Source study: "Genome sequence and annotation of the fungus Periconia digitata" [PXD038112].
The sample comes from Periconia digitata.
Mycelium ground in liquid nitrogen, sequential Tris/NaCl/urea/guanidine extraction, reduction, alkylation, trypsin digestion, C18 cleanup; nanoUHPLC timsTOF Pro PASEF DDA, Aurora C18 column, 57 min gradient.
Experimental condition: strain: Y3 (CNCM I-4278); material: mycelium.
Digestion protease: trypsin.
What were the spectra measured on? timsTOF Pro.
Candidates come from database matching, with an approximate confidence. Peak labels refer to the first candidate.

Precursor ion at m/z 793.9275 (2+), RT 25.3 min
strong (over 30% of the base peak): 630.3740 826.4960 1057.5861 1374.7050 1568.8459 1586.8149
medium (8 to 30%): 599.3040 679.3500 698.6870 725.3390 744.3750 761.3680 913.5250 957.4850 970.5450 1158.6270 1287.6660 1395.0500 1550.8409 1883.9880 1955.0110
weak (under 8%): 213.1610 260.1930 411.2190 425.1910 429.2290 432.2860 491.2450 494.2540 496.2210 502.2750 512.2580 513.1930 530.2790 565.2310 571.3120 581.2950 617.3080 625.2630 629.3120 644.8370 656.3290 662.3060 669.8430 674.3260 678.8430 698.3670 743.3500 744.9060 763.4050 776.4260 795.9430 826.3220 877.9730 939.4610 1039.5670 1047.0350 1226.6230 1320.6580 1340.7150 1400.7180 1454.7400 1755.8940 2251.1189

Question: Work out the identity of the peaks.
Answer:
432.2860	y4+
630.3740	y6+ +PT
826.4960	y8+ +PV
913.5250	y9+ +S
970.5450	y10+ +G
1057.5861	y11+ +S
1158.6270	y12+ +T
1287.6660	y13+ +E
1374.7050	y14+ +S
213.1610	b2+ +VL
429.2290	b4+ +SE
530.2790	b5+ +T
617.3080	b6+ +S
674.3260	b7+ +G
761.3680	b8+ +S
957.4850	b10+ +PV
1226.6230	b13+ +PTA
1039.5670	y11-H2O+
571.3120	y12-NH3++
678.8430	y14-H2O++
679.3500	y14-NH3++
411.2190	b4-H2O+
512.2580	b5-H2O+
599.3040	b6-H2O+
656.3290	b7-H2O+
743.3500	b8-H2O+
939.4610	b10-H2O+

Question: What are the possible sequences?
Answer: {"VLSETSGSPVPTALTK": "99%"}

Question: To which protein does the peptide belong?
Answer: J domain-containing protein (PDIGIT_LOCUS9580, A0A9W4ULK4), residues 287 to 302.

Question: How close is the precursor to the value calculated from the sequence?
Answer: m/z calculated: 793.9354. Resulting error: -10.0 ppm.

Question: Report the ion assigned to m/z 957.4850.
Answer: That peak, m/z 957.4850, is b10+: the first 10 residues (VLSETSGSPV), charge 1+.